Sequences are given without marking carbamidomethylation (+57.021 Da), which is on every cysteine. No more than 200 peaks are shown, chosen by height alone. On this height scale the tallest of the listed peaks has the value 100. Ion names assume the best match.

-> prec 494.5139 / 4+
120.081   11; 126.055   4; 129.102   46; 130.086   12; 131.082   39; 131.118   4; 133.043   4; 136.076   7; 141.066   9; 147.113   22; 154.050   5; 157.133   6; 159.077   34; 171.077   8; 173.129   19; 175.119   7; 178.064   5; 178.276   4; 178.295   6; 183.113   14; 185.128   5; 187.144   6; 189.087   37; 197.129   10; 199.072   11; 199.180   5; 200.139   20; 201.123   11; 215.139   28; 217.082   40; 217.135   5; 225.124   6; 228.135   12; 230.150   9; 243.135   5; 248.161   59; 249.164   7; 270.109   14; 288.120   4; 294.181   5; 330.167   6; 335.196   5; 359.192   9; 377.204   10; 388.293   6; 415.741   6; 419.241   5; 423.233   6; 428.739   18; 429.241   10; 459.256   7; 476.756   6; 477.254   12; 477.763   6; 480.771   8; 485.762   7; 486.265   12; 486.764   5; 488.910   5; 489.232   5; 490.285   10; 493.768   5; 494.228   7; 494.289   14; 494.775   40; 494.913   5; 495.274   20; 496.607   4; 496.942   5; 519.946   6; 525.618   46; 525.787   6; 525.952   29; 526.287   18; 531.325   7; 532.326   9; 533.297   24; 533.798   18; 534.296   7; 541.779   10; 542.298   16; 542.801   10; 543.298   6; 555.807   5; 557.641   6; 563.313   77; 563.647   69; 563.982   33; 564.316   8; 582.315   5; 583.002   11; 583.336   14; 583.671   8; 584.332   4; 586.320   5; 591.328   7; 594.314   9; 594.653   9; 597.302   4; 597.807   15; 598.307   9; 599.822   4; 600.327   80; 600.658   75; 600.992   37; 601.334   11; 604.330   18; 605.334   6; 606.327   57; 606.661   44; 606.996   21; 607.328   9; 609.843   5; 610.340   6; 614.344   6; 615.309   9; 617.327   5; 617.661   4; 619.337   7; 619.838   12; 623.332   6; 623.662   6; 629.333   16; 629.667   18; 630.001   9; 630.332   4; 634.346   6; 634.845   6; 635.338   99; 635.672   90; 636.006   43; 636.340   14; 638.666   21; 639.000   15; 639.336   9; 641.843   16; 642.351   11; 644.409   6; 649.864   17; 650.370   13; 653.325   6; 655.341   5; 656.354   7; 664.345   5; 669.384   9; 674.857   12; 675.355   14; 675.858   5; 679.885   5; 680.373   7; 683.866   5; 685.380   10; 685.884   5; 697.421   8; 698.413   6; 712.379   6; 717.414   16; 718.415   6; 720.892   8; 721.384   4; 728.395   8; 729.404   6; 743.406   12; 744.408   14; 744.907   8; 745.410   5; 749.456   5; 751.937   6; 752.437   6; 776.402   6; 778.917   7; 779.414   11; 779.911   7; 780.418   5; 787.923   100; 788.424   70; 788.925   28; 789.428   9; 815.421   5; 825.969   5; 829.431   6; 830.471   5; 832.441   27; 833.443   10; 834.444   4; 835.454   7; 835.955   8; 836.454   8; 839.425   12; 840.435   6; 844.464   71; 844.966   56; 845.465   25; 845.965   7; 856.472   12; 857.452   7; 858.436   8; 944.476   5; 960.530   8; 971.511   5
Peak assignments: 147.113 y1 +K, 248.161 y2 +T, 377.204 y3 +E, 490.285 y4 +I, 604.330 y5 +N, 717.414 y6 +L, 832.441 y7 +D, 960.530 y8 +K, 480.771 y8^2, 679.885 y11^2 +RLE, 744.408 y12^2 +E, 496.607 y12^3, 787.923 y13^2 +S, 525.618 y13^3, 844.464 y14^2 +L, 563.313 y14^3, 606.327 y15^3 +E, 635.338 y16^3 +S, 476.756 y16^4, 159.077 b2 +AS, 288.120 b3 +E, 129.102 y1-H2O, 130.086 y1-NH3, 230.150 y2-H2O, 359.192 y3-H2O, 586.320 y5-H2O, 815.421 y7-NH3, 778.917 y13-H2O^2, 779.414 y13-NH3^2, 835.454 y14-H2O^2, 141.066 b2-H2O, 270.109 b3-H2O, 131.082 a2, 173.129 internal LS-CO, 183.113 internal LS-H2O, 189.087 internal SE-CO, 199.072 internal SE-H2O, 200.139 internal LN-CO, 201.123 internal LS, 215.139 internal EL-CO, 217.082 internal SE, 225.124 internal EL-H2O, 228.135 internal LN, 243.135 internal EL, 330.167 internal SEL, 486.265 internal LSER, 249.164 y2 isotope, 496.942 y12^3 isotope, 525.952 y13^3 isotope, 526.287 y13^3 2nd isotope, 563.647 y14^3 isotope, 563.982 y14^3 2nd isotope, 564.316 y14^3 3rd isotope, 605.334 y5 isotope, 606.661 y15^3 isotope, 606.996 y15^3 2nd isotope, 607.328 y15^3 3rd isotope, 635.672 y16^3 isotope, 636.006 y16^3 2nd isotope, 636.340 y16^3 3rd isotope, 718.415 y6 isotope, 744.907 y12^2 isotope, 745.410 y12^2 2nd isotope, 779.911 y13-NH3^2 isotope, 780.418 y13-NH3^2 2nd isotope, 788.424 y13^2 isotope, 788.925 y13^2 2nd isotope, 789.428 y13^2 3rd isotope, 833.443 y7 isotope, 834.444 y7 2nd isotope, 835.955 y14-H2O^2 isotope, 836.454 y14-H2O^2 2nd isotope, 844.966 y14^2 isotope, 845.465 y14^2 2nd isotope, 845.965 y14^2 3rd isotope
Top candidate: ASELSERLEKDLNIETK
Confidence in the match: 0.99
PTMs: none
Monoisotopic mass: 1974.0269 Da
Matched intensity: 59%
Bonds covered: 14 of 16
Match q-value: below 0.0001
From protein: Tudor domain-containing protein 6 (Tdrd6, P61407)
Protein's organism: Mus musculus
Measured neutral mass: 1974.026 Da
Order not shown by the fragments: R7-E9

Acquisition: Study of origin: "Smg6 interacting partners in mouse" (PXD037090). Species of origin: Mus musculus. Conditions of this sample: material: chromatoid body from testis; genotype: control (Smg6 floxed, Ngn3-Cre negative); extract: DDX4 immunoprecipitation (chromatoid body isolation). The digesting enzyme was trypsin. These are HCD spectra acquired on LTQ Orbitrap Elite.